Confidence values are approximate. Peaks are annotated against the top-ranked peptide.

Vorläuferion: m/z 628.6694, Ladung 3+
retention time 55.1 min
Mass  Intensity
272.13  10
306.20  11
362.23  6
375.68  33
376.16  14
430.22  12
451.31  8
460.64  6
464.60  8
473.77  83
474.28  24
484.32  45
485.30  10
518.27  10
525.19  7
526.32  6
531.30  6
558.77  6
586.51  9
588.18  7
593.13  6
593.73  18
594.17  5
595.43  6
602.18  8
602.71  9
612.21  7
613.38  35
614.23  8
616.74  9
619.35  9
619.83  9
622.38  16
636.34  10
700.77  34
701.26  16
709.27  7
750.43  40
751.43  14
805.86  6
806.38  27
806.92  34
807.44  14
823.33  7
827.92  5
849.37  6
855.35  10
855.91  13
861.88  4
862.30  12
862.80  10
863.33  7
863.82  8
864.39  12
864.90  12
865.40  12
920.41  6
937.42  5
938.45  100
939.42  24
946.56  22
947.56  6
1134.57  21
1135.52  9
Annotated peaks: y4 (484.32); y5 (613.38); y6 (750.43); y6²⁺ (375.68); y7 (849.37); y8 (946.56); y8²⁺ (473.77); y9²⁺ (531.30); y11²⁺ (588.18); b1 (362.23); b3 (622.38); b4 (709.27); b6 (823.33); b7 (938.45); b8²⁺ (518.27); b9 (1134.57); b10²⁺ (636.34); b11²⁺ (700.77); b13²⁺ (805.86); b14²⁺ (855.91); y5-H2O (595.43); b7-H2O (920.41); b9-H2O²⁺ (558.77); y4+i (485.30); y5+i (614.23); y6+i (751.43); b7+i (939.42); y8+i (947.56); b9+i (1135.52)
Rank 1: (+304.21)-GPYSGGDPVHEPIVR
Match probability: 0.99
Modified residues: a TMTpro tag on the N-terminus
Molecular formula: C78[13C]7H131N21[15N]2O25
Explained intensity: 61%
Measured neutral mass: 1882.986 Da
Stretches of unproven order: P2-Y3, P12-I13

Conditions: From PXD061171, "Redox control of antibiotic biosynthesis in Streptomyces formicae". Species sampled: Streptomyces formicae. The sample: material: whole-cell biomass; medium: SFM agar; time: 5 days growth. For digestion, trypsin was used. Fragmentation was carried out by CID, with Orbitrap Eclipse as the instrument. Fragments were measured at unit resolution, so match them within 0.5 m/z.